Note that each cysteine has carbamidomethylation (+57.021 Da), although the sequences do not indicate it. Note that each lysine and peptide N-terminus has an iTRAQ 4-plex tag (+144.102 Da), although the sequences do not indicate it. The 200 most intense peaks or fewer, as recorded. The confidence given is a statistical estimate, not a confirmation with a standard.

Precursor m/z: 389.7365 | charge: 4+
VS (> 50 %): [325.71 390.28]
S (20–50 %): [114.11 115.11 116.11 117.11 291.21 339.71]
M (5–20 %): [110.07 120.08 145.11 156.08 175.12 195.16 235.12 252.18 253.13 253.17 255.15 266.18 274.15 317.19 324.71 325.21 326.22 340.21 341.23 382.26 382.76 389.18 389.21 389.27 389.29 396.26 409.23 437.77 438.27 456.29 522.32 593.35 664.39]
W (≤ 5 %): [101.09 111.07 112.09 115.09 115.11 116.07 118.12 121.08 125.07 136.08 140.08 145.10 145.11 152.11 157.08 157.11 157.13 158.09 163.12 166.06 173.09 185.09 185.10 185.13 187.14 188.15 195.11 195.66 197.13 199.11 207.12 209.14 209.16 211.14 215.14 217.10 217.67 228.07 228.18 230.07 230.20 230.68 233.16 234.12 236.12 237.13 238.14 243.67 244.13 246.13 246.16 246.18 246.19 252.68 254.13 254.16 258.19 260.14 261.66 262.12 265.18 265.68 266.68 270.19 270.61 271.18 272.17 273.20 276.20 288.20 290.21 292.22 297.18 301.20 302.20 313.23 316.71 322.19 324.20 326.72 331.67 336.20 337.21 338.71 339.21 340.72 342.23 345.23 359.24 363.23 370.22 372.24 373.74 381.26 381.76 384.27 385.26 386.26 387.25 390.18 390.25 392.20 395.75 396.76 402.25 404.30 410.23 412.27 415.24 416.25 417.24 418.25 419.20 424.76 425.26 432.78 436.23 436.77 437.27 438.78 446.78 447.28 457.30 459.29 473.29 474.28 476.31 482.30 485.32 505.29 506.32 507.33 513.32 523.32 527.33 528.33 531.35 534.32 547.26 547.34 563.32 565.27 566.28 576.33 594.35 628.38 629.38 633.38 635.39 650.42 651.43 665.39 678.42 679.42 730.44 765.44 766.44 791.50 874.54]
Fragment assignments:
* 339.71 = b3^2+
* 115.11 = reporter ion
* 114.11 = reporter ion
* 116.11 = reporter ion
* 117.11 = reporter ion
* 120.08 = imm F
* 110.07 = imm H
* 437.77 = b5-H2O^2+
* 266.18 = b2^2+
* 253.13 = y2
* 156.08 = y1
* 145.11 = intact tag
* 593.35 = y5
* 340.21 = b3^2+ 13C
* 235.12 = y2-H2O
* 522.32 = y4
* 396.26 = b4^2+
* 664.39 = y6
* 438.27 = b5-H2O^2+ 13C
* 409.23 = y3
* 341.23 = internal AIR
* 765.44 = y7
* 531.35 = b2
* 392.20 = y3-NH3
* 209.16 = b1^2+
* 594.35 = y5 13C
* 678.42 = b3
* 650.42 = a3
* 396.76 = b4^2+ 13C
* 446.78 = b5^2+
* 387.25 = b4-H2O^2+
* 112.09 = imm R-NH3
* 412.27 = internal AAIR
* 665.39 = y6 13C
* 244.13 = internal TAA
* 523.32 = y4 13C
* 266.68 = b2^2+ 13C
* 115.11 = reporter ion
* 766.44 = y7 13C
* 482.30 = b6^2+
* 121.08 = imm F 13C
* 254.13 = y2 13C
* 576.33 = y5-NH3
* 340.72 = b3^2+ 13C2
* 505.29 = y4-NH3
* 791.50 = b4
* 447.28 = b5^2+ 13C
* 297.18 = y5^2+
* 236.12 = y2-H2O 13C
* 679.42 = b3 13C
* 410.23 = y3 13C
* 651.43 = a3 13C
* 473.29 = b6-H2O^2+
* 118.12 = reporter ion 13C
* 874.54 = b5-H2O
* 438.78 = b5-H2O^2+ 13C2
* 261.66 = y4^2+
* 342.23 = internal AIR 13C
* 157.08 = y1 13C
* 111.07 = imm H 13C
Ranking:
  KNFLTAAIRPH, firm, 99%
Chemical formula: C66[13C]6H118N20[15N]2O16
Share of listed intensity explained: 44%
Bond coverage: 10 of 10
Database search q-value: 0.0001

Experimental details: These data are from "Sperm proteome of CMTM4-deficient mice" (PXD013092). The sample derives from Mus musculus. Sample details: material: sperm; itraq mix: Cmtm4 knockout and wild type. The protein sample was treated with trypsin for digestion. Tandem mass spectra were obtained on Q Exactive.